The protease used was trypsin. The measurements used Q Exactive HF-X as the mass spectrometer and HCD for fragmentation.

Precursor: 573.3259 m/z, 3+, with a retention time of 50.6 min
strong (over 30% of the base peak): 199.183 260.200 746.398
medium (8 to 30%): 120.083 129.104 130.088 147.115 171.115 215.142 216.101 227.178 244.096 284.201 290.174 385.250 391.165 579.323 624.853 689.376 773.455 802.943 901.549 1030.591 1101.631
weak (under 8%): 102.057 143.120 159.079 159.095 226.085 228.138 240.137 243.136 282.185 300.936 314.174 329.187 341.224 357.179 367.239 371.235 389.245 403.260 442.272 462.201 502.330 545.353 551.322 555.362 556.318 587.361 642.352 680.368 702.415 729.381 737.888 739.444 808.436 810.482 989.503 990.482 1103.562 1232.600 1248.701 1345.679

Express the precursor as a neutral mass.
Neutral mass: 1716.956 Da; formula: (m/z − 1.00728) × 3.

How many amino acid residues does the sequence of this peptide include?
15 residues.

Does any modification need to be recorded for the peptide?
No modification to report.

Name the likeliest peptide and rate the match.
  IINEFAEKAEALEIK - 99%

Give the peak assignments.
102.057  imm E
120.083  imm F
129.104  y1-H2O
130.088  y1-NH3
147.115  y1
199.183  a2
215.142  int. LE-CO
216.101  int. NE-CO
226.085  int. NE-H2O
227.178  b2
228.138  int. IN
243.136  int. LE
244.096  int. NE
260.200  y2
314.174  int. EAL
329.187  int. AEK
341.224  b3
357.179  int. INE
371.235  y3-H2O
389.245  y3
391.165  int. NEF
442.272  y8-H2O^2+
462.201  int. NEFA
502.330  y4
551.322  y10^2+
555.362  y5-H2O
624.853  y11^2+
680.368  y12-H2O^2+
689.376  y12^2+
702.415  y6
737.888  y13-NH3^2+
746.398  y13^2+
773.455  y7
802.943  y14^2+
901.549  y8
1030.591  y9
1101.631  y10
1248.701  y11

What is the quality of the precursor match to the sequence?
m/z (calc) = 573.3172; error = +15.2 ppm.

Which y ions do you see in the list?
y1, y2, y3, y4, y6, y7, y8, y9, y10, y11, y12, y13 and y14.